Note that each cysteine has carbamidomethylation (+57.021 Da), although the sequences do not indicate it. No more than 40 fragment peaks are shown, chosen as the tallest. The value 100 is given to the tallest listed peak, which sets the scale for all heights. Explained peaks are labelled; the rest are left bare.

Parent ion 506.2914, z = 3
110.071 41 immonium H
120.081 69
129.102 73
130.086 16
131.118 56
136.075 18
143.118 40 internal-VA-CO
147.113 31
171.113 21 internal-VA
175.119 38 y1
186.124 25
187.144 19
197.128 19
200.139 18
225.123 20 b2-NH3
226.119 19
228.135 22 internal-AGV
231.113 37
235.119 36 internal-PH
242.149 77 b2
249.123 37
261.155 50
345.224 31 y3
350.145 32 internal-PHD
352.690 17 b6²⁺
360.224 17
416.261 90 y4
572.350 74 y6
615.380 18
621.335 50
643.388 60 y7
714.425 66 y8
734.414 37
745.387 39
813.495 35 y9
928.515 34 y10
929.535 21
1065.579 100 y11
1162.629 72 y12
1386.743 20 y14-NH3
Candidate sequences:
#1 LQIPHDVAAGVAGLR | 99%
Chemical formula: C67H113N21O19; Intensity explained: 58%; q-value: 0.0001; Observed mass: 1515.852 Da

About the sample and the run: The biological source of the sample is Danio rerio. The study tests how loss of Opa1, the gene behind autosomal optic atrophy, affects mitochondrial proteins in vivo, using zebrafish opa1 crispant larvae. Heads of opa1 crispant and buffer-injected control larvae at about 123 hours post fertilisation were compared by label-free proteomics. The sample: material: larval heads. The proteins were cleaved with trypsin. The instrument used was Q Exactive. Fragments with a clear isotope pattern were recalculated as singly charged ions.